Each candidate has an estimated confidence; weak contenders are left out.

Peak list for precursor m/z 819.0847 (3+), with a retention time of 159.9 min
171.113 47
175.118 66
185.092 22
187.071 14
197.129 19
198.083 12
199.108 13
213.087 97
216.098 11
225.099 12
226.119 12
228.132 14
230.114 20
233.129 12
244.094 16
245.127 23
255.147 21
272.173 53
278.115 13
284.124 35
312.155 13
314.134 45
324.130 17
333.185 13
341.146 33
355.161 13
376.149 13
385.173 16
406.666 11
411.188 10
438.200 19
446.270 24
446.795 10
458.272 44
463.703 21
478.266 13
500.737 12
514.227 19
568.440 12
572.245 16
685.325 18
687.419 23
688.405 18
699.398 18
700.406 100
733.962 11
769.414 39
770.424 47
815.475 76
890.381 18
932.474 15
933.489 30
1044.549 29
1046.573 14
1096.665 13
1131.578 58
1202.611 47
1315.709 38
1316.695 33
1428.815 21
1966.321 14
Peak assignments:
- y1 +R, 175.12
- y3 +AS, 333.19
- y4 +L, 446.27
- y7 +AAV, 687.42
- y9 +GA, 815.48
- y12 +GGD, 1044.55
- y13 +S, 1131.58
- y14 +A, 1202.61
- y15 +L, 1315.71
- b2 +TP, 199.11
- b3 +D, 314.13
- b4 +A, 385.17
- b9, 890.38
- b10(2+) +H, 514.23
- y2-17, 245.13
- b5-18, 438.20
- a2, 171.11
- internal ASG, 216.10
- internal DGA, 244.09
- internal PDA, 284.12
- internal ADH, 324.13
- internal PDAA, 355.16
Proposed peptide: TPDAATFADHLLASGGDGAAAVLASR
Confidence: high, 99%
Could also be: none found
Modified residues: none; Molecular formula: C105H167N31O37; Mass error: +7.5 ppm; Intensity explained: 42%; Bonds covered: 14 of 25; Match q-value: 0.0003; From protein: Uncharacterized protein (CHLRE_12g495250v5, A0A2K3D212); Protein positions: 138-163; Protein's organism: Chlamydomonas reinhardtii; Observed mass: 2454.232 Da; Order not fixed by the main ion series: T1-P2, A5-D9, G15-D17, G18-A19, A20-V22, A24-S25

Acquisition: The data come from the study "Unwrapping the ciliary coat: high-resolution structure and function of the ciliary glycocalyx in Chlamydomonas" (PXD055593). Sample organism: Chlamydomonas reinhardtii. Sample conditions: strain: M32; genotype: wild type; material: isolated cilia. The enzyme used for digestion was trypsin. How were the spectra acquired? On Q Exactive HF, using HCD.